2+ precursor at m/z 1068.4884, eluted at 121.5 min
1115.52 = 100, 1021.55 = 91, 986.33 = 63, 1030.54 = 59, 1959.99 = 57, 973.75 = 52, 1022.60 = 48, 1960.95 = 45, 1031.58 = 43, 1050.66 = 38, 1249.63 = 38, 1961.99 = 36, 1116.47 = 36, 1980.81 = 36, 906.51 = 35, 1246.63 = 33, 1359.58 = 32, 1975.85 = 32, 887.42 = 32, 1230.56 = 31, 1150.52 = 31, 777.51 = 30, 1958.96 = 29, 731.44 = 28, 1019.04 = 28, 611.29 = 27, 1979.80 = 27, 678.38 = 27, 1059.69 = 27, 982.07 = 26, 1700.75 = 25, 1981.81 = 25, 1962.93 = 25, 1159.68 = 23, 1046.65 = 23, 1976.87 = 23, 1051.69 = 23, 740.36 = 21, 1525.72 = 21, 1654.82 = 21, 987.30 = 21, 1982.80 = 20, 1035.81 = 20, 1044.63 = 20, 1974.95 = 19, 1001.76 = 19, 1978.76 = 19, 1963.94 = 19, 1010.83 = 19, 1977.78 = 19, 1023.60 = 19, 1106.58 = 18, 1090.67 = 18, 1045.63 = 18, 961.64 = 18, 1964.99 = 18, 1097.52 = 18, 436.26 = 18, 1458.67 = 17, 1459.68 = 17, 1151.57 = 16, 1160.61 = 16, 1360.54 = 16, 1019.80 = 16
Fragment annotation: b1 (436.26); y4 (611.29); b3 (678.38); y5 (740.36); b4 (777.51); y6 (887.42); b5 (906.51); y7 (986.33); y7 iso1 (987.30); b6 (1021.55); b6 iso1 (1022.60); precursor-H2O^2 (1059.69); y8-H2O (1097.52); y8 (1115.52); y8 iso1 (1116.47); b7 (1150.52); b7 iso1 (1151.57); y9 (1230.56); b8 (1249.63); y10 (1359.58); y10 iso1 (1360.54); y11 (1458.67); y11 iso1 (1459.68); b10 (1525.72); b11 (1654.82); y13 (1700.75)
First choice: [TMTpro]-MNQVEDEVFEEFC[Carbamidomethyl]R
P(correct): 0.99
Modifications: a TMTpro tag on the N-terminus and carbamidomethylation on C13
Formula: C85[13C]7H139N21[15N]2O31S2
Error: -0.1 ppm
Cleavages seen: 10 of 13
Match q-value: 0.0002
Source protein: Structural maintenance of chromosomes protein 1A (SMC1A, Q14683)
Residues: 769-782
Organism: Homo sapiens
Precursor neutral mass: 2134.962 Da
Order not fixed by the main ion series: N2-Q3, F12-R14

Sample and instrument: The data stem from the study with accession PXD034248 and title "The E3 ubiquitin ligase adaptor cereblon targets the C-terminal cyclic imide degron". In terms of species, the sample is from Homo sapiens. The proteins were cleaved with trypsin. Fragmentation: CID. Expect fragment mass errors of up to 0.5 m/z.